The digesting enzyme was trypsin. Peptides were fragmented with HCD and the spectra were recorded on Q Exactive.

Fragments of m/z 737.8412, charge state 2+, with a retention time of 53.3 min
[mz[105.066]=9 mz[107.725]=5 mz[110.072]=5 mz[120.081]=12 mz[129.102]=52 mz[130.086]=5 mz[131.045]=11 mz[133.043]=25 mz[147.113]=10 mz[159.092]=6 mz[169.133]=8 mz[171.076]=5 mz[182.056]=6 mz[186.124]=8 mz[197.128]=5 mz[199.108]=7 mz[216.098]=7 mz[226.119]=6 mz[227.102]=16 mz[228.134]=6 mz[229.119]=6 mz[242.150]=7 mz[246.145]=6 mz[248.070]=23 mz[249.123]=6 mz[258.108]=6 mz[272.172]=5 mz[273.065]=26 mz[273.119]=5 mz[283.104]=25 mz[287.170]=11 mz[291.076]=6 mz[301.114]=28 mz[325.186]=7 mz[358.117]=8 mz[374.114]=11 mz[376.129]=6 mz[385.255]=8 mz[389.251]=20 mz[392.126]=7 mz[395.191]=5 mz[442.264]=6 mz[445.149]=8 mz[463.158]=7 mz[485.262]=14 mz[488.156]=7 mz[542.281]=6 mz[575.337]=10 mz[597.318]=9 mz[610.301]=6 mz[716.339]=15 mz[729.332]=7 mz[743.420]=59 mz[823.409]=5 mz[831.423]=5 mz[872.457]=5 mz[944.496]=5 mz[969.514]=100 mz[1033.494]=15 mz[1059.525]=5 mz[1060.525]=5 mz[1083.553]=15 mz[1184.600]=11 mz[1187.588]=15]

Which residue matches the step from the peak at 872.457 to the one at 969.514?
With a residue mass of 97.053, proline (P) matches the gap of 97.057.

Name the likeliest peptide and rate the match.
1) (+43.01)-SC(+57.02)TNPEPAWGGKK (strong)

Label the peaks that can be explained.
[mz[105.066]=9[?] mz[107.725]=5[?] mz[110.072]=5[?] mz[120.081]=12[?] mz[129.102]=52[y1-18] mz[130.086]=5[y1-17] mz[131.045]=11[b1] mz[133.043]=25[C(cam) immonium] mz[147.113]=10[y1] mz[159.092]=6[W immonium] mz[169.133]=8[?] mz[171.076]=5[?] mz[182.056]=6[?] mz[186.124]=8[internal GK] mz[197.128]=5[?] mz[199.108]=7[internal PE-28] mz[216.098]=7[internal TN] mz[226.119]=6[?] mz[227.102]=16[internal PE] mz[228.134]=6[?] mz[229.119]=6[?] mz[242.150]=7[?] mz[246.145]=6[?] mz[248.070]=23[?] mz[249.123]=6[?] mz[258.108]=6[?] mz[272.172]=5[?] mz[273.065]=26[b2-18] mz[273.119]=5[?] mz[283.104]=25[?] mz[287.170]=11[?] mz[291.076]=6[b2] mz[301.114]=28[?] mz[325.186]=7[?] mz[358.117]=8[internal C(+57.02)TN-18] mz[374.114]=11[b3-18] mz[376.129]=6[internal C(+57.02)TN] mz[385.255]=8[?] mz[389.251]=20[y4] mz[392.126]=7[b3] mz[395.191]=5[internal PEPA] mz[442.264]=6[?] mz[445.149]=8[?] mz[463.158]=7[?] mz[485.262]=14[y9^2+] mz[488.156]=7[b4-18] mz[542.281]=6[y10^2+] mz[575.337]=10[y5] mz[597.318]=9[internal PAWGGK] mz[610.301]=6[?] mz[716.339]=15[?] mz[729.332]=7[p-17^2+] mz[743.420]=59[y7] mz[823.409]=5[?] mz[831.423]=5[?] mz[872.457]=5[y8] mz[944.496]=5[?] mz[969.514]=100[y9] mz[1033.494]=15[?] mz[1059.525]=5[?] mz[1060.525]=5[?] mz[1083.553]=15[y10] mz[1184.600]=11[y11] mz[1187.588]=15[?]]

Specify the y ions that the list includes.
y1, y4, y5, y7, y8, y9, y10 and y11.